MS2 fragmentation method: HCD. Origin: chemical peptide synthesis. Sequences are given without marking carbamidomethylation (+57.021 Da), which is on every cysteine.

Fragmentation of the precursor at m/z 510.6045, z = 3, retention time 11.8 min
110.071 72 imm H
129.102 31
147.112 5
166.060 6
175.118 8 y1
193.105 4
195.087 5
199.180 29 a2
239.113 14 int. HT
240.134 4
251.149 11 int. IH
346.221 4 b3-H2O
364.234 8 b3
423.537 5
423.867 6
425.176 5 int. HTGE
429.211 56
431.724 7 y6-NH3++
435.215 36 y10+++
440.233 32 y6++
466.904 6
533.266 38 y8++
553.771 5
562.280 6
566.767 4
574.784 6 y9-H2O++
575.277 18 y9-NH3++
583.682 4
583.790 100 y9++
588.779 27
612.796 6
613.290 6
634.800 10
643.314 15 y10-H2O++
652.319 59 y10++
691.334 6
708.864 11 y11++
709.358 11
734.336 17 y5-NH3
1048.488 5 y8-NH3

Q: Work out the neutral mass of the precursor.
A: That works out to 1528.792 Da: (m/z − 1.00728) × 3.

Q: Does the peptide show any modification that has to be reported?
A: Nope.

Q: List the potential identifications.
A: IIHTGEKPYRCR
Confidence: confident